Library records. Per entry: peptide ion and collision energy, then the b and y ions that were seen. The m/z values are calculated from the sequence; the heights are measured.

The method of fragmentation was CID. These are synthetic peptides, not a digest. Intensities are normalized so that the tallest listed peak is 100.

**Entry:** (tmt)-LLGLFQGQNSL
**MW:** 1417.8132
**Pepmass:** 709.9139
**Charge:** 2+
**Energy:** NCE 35
mass,rel_int,Ion
219.134,3.3,y2
333.177,10.0,y3
343.254,23.3,b1
456.338,33.3,b2
461.235,6.7,y4
513.360,6.7,b3
518.257,40.0,y5
626.444,66.6,b4
646.315,73.3,y6
773.512,96.7,b5
793.384,46.7,y7
901.571,100.0,b6
906.468,3.3,y8
958.592,10.0,b7
963.489,30.0,y9
1076.573,30.0,y10
1086.651,53.3,b8
1200.694,13.3,b9

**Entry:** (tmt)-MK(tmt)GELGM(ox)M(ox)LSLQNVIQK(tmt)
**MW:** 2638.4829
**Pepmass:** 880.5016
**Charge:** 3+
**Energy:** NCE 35
mass,rel_int,Ion
376.276,35.3,y1
452.770,5.9,b4++
504.334,47.1,y2
579.856,11.8,y8++
611.340,17.7,b7++
617.418,100.0,y3
684.858,17.7,b8++
709.916,29.4,y10++
716.487,29.4,y4
718.469,29.4,b2
741.400,29.4,b9++
775.490,11.8,b3
784.916,41.2,b10++
830.530,64.7,y5
841.458,64.7,b11++
904.533,5.9,b4
905.487,35.3,b12++
958.588,41.2,y6
962.509,47.1,b13++
1012.043,70.6,b14++
1017.617,11.8,b5
1068.585,29.4,b15++
1071.672,17.7,y7
1132.615,23.5,b16++
1158.704,23.5,y8

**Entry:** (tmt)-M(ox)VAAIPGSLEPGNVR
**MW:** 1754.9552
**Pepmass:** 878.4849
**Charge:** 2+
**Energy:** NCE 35
mass,rel_int,Ion
377.206,5.0,b1
476.274,4.0,b2
513.272,1.0,y10++
542.305,42.0,y5
547.311,8.0,b3
618.348,21.0,b4
640.852,1.0,y13++
671.347,3.0,y6
731.432,52.0,b5
784.431,2.0,y7
828.485,2.0,b6
871.463,1.0,y8
928.485,3.0,y9
972.539,1.0,b8
1025.537,100.0,y10
1085.623,1.0,b9
1138.621,13.0,y11
1209.659,11.0,y12
1214.665,17.0,b10
1280.696,12.0,y13
1379.764,7.0,y14
1581.851,1.0,b14

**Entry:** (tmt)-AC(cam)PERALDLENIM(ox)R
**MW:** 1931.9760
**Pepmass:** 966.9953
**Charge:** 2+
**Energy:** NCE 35
mass,rel_int,Ion
791.408,38.5,y6
914.472,7.7,b6
1142.583,100.0,b8
1384.709,7.7,b10

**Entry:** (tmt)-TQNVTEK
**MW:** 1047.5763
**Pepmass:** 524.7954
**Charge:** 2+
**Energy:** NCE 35
mass,rel_int,Ion
276.155,14.0,y2
331.218,4.7,b1
359.690,7.0,y6++
377.203,74.4,y3
459.276,16.3,b2
476.271,30.2,y4
573.319,53.5,b3
590.314,4.7,y5
672.388,100.0,b4
773.435,93.0,b5
902.478,95.4,b6

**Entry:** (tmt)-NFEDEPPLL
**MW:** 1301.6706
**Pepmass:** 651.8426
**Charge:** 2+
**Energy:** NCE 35
mass,rel_int,Ion
342.239,5.0,y3
439.292,80.0,y4
568.334,3.0,y5
620.324,10.0,b3
683.361,1.0,y6
735.351,4.0,b4
864.394,100.0,b5
959.472,2.0,y8
961.446,7.0,b6
1171.583,2.0,b8

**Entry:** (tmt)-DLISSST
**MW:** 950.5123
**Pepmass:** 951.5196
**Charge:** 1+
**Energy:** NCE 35
mass,rel_int,Ion
345.197,68.0,b1
458.281,83.0,b2
494.246,1.0,y5
571.365,100.0,b3
607.330,3.0,y6
658.397,69.0,b4
745.429,44.0,b5
832.461,59.0,b6

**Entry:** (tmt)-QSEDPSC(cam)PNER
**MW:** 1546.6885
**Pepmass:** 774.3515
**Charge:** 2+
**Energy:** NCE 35
mass,rel_int,Ion
304.162,1.0,y2
358.229,2.0,b1
445.261,2.0,b2
515.257,4.0,y4
574.303,4.0,b3
675.288,1.0,y5
689.330,100.0,b4
859.373,94.0,y7
873.415,2.0,b6
974.400,5.0,y8
1033.446,2.0,b7
1190.474,3.0,y10
1373.584,2.0,b10

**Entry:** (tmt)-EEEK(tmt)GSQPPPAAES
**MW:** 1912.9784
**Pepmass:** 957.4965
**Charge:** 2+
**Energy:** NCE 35
mass,rel_int,Ion
359.213,1.0,b1
474.219,4.0,y5
488.255,2.0,b2
571.272,17.0,y6
617.298,3.0,b3
623.838,13.0,b7++
668.325,71.0,y7
672.364,11.0,b8++
720.890,11.0,b9++
769.417,2.0,b10++
778.394,2.0,y13++
796.384,4.0,y8
804.935,18.0,b11++
840.454,27.0,b12++
883.416,1.0,y9
904.975,66.0,b13++
940.437,3.0,y10
974.556,4.0,b4
1031.577,2.0,b5
1118.609,7.0,b6
1246.668,100.0,b7
1297.695,2.0,y11
1343.721,6.0,b8
1426.738,1.0,y12
1555.780,1.0,y13

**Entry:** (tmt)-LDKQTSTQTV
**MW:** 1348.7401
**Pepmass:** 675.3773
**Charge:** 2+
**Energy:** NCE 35
mass,rel_int,Ion
219.134,3.0,y2
347.193,5.0,y3
448.240,6.0,y4
458.281,2.0,b2
502.285,8.0,b7++
535.272,6.0,y5
566.314,60.0,b8++
586.376,19.0,b3
616.838,100.0,b9++
636.320,25.0,y6
714.435,13.0,b4
764.378,3.0,y7
815.482,20.0,b5
902.514,20.0,b6
1003.562,19.0,b7
1131.621,13.0,b8